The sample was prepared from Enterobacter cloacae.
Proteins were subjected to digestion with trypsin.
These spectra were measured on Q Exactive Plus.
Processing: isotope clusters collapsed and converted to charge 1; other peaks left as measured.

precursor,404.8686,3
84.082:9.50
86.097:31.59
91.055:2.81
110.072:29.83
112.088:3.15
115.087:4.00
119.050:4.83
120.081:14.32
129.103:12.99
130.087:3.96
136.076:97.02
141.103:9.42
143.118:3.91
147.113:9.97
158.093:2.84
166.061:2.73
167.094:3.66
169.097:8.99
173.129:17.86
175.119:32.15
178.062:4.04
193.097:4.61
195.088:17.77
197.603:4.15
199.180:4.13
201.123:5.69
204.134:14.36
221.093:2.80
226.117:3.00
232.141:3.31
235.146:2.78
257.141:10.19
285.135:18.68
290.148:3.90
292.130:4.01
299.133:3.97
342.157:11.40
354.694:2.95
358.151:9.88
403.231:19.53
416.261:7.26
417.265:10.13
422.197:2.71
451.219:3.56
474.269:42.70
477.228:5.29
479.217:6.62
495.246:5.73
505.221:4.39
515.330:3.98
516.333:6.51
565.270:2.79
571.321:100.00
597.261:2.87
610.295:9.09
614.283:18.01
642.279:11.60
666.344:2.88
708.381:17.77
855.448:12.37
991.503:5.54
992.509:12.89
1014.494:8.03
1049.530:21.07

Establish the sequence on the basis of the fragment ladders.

Precursor neutral mass is 1211.584 Da (m/z 404.8686, charge state 3+).

For the y series, read from the C-terminus and start from water plus a proton (19.018):
y1 175.119: +156.101 = R
y2 290.148: +115.029 = D
y3 403.231: +113.083 = L/I
y4 474.269: +71.038 = A
y5 571.321: +97.052 = P
y6 708.381: +137.060 = H
y7 855.448: +147.067 = F
y8 992.509: +137.061 = H
y9 1049.530: +57.021 = G
From the final y ion to the full peptide (MH+): 163.06 = Y

b series | from N-terminus | start H+ (1.007):
b2 221.093: +220.086 = possibly G + Y (order not shown)
b3 358.151: +137.058 = H
b4 505.221: +147.070 = F
b5 642.279: +137.058 = H

The peptide YGHFHPALDR is the match, with a theoretical mass of 1211.584 Da. The mass differences alone cannot distinguish L from I.

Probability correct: 99%
Identified fragments: 86.097 immonium L/I, 110.072 immonium H, 112.088 immonium R-NH3, 120.081 immonium F, 136.076 immonium Y, 141.103 int. PA-CO, 158.093 y1-NH3, 167.094 int. GH-CO, 169.097 int. PA, 175.119 y1, 193.097 a2, 195.088 int. GH, 221.093 b2, 257.141 int. HF-CO, 285.135 int. HF, 290.148 y2, 342.157 int. GHF, 354.694 y6^2+, 358.151 b3, 403.231 y3, 422.197 int. HFH, 474.269 y4, 477.228 a4, 479.217 int. GHFH, 505.221 b4, 571.321 y5, 614.283 a5, 642.279 b5, 708.381 y6, 855.448 y7, 992.509 y8, 1049.530 y9